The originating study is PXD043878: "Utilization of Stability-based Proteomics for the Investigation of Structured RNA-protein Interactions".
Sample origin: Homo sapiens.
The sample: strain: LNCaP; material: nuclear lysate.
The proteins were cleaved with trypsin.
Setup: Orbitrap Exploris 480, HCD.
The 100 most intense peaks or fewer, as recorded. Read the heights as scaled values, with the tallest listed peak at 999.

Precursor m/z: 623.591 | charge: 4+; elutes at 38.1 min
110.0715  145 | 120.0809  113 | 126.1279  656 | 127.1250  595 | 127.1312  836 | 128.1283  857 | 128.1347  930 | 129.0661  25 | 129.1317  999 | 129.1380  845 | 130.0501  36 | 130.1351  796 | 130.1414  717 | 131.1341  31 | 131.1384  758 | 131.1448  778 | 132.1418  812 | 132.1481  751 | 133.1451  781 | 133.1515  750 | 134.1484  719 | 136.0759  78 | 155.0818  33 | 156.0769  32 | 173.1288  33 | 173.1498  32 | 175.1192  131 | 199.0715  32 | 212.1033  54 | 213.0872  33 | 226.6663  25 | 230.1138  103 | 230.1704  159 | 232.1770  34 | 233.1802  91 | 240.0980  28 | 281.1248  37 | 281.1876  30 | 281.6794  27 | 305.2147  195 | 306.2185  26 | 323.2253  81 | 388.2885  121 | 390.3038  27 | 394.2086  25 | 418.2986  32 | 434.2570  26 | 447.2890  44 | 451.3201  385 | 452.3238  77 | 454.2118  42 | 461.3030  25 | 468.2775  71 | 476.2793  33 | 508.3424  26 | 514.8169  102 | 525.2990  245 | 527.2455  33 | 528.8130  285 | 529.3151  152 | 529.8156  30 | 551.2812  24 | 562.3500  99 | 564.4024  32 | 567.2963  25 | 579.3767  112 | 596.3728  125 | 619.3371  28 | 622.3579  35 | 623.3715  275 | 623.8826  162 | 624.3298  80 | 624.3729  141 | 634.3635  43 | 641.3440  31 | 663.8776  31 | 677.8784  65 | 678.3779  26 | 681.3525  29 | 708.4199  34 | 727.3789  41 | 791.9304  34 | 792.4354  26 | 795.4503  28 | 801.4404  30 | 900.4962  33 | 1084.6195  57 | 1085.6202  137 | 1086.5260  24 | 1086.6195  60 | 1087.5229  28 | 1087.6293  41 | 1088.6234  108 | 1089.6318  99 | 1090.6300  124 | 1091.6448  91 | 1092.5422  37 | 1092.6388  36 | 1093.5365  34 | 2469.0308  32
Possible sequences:
* [TMTpro]-C[Methylthio]IGK[TMTpro]PGGSLDNSEQK[TMTpro], 0.99
Molecular formula: C87[13C]21H182N22[15N]6O33S2 | Monoisotopic mass: 2490.3392 Da | Matched intensity: 78% | Taxon: Homo sapiens | Precursor neutral mass: 2490.335 Da | Residues whose order the peaks leave open: G3-K4, P5-G6, L9-D10
Fragment annotation:
451.3201 y1
579.3767 y2
708.4199 y3
795.4503 y4
641.3440 y9^2
454.2118 b1
567.2963 b2
528.8130 b4^2
634.3635 b7^2
677.8784 b8^2
791.9304 b10^2
562.3500 y2-NH3
281.6794 y2-NH3^2
619.3371 parent-NH3^4
212.1033 internal-PGG
527.2455 internal-PGGSLD
305.2147 tag ion
126.1279 reporter ion
127.1250 reporter ion
127.1312 reporter ion
128.1283 reporter ion
128.1347 reporter ion
129.1317 reporter ion
129.1380 reporter ion
130.1351 reporter ion
130.1414 reporter ion
131.1341 reporter ion
131.1384 reporter ion
131.1448 reporter ion
132.1418 reporter ion
132.1481 reporter ion
133.1451 reporter ion
133.1515 reporter ion
134.1484 reporter ion
306.2185 tag ion isotope
452.3238 y1 isotope
529.3151 b4^2 isotope
529.8156 b4^2 2nd isotope
678.3779 b8^2 isotope
792.4354 b10^2 isotope